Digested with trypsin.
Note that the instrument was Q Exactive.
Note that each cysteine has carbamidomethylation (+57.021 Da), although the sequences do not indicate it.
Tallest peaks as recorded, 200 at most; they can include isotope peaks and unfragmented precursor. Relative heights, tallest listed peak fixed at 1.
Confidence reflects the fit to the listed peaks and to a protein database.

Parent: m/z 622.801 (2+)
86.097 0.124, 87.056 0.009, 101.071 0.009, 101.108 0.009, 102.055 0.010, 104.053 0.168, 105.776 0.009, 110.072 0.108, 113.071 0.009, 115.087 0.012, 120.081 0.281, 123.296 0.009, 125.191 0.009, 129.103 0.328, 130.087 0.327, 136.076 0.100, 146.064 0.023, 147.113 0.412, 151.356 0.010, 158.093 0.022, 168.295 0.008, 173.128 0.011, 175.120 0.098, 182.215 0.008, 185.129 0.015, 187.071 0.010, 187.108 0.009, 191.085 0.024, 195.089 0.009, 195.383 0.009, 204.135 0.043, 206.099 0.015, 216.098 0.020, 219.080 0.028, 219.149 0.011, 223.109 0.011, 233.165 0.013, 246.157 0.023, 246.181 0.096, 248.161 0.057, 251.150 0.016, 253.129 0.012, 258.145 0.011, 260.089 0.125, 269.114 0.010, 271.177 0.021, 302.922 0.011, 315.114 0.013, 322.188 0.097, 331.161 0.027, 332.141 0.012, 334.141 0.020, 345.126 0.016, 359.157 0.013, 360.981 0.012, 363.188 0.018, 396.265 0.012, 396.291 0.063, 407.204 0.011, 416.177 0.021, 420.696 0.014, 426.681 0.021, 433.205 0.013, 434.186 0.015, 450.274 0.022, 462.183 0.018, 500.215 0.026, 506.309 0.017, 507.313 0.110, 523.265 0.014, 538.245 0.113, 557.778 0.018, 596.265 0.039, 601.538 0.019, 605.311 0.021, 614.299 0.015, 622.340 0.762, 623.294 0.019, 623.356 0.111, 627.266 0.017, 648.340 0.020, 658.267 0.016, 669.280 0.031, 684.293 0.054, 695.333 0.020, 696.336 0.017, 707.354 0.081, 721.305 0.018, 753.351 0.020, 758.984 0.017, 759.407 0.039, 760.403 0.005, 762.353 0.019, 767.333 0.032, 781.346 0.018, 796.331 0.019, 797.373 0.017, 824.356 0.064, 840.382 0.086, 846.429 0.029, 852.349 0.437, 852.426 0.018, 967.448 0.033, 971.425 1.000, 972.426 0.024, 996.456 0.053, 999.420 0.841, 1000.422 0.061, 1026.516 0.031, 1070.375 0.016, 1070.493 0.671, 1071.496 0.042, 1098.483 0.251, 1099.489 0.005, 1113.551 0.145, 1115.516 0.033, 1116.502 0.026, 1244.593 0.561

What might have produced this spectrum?
MSYRPCGFVK
Confidence: secure
Runners-up: none

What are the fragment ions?
mz,ion
147.113,y1 +K
246.181,y2 +V
450.274,y4 +GF
707.354,y6 +PC
1026.516,y8 +YR
1113.551,y9 +S
219.080,b2 +MS
538.245,b4 +YR
852.349,b7 +PCG
426.681,b7²⁺
999.420,b8 +F
500.215,b8²⁺
1098.483,b9 +V
129.103,y1-H2O
130.087,y1-NH3
846.429,y7-NH3
191.085,a2
824.356,a7
971.425,a8
1070.493,a9
1244.593,precursor
315.114,internal-PCG
407.204,internal-SYR
462.183,internal-PCGF
101.108,imm(K)
104.053,imm(M)
120.081,imm(F)
136.076,imm(Y)
972.426,a8 iso1
1000.422,b8 iso1
1071.496,a9 iso1
1099.489,b9 iso1

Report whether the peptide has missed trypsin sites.
Zero missed sites.

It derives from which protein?
DUF2156 domain-containing protein (FUT82_09750, A0A0B7GVK1, Treponema phagedenis), residues 277 to 286.